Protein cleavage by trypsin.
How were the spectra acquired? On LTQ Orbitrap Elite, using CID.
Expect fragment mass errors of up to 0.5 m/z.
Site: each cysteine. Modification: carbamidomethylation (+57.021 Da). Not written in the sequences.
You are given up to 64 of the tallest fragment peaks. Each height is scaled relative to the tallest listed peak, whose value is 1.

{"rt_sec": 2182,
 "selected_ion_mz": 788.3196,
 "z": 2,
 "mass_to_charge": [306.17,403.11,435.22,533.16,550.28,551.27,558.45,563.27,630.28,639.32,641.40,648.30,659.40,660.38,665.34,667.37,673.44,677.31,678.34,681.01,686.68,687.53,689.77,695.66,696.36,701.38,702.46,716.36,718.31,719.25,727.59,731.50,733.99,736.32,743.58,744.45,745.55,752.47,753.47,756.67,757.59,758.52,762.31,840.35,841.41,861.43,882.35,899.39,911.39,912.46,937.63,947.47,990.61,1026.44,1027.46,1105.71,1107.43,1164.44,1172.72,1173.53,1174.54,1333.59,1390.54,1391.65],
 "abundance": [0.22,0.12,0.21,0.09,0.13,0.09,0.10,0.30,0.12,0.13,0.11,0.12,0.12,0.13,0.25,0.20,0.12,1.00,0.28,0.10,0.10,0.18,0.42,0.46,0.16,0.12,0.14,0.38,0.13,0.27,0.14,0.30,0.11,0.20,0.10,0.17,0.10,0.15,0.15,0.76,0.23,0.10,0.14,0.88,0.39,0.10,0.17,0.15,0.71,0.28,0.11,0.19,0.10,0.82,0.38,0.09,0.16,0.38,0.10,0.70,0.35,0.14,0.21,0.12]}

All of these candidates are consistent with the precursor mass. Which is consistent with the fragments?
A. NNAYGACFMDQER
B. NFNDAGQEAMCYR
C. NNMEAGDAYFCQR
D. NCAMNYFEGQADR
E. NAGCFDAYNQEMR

E. b and y ions with a match: 2 for A, 2 for B, 1 for C, 2 for D and 18 for E.

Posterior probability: 99%
Annotation: 306.17 -> y2, 403.11 -> b4, 435.22 -> y3, 533.16 -> b5-NH3, 550.28 -> b5, 563.27 -> y4, 648.30 -> b6-NH3, 665.34 -> b6, 667.37 -> y10 2+, 677.31 -> y5, 678.34 -> y5 13C, 695.66 -> y11 2+, 718.31 -> b7-H2O, 719.25 -> b7-NH3, 731.50 -> y12 2+, 736.32 -> b7, 840.35 -> y6, 841.41 -> y6 13C, 882.35 -> b8-NH3, 899.39 -> b8, 911.39 -> y7, 912.46 -> y7 13C, 1026.44 -> y8, 1027.46 -> y8 13C, 1173.53 -> y9, 1174.54 -> y9 13C, 1333.59 -> y10, 1390.54 -> y11, 1391.65 -> y11 13C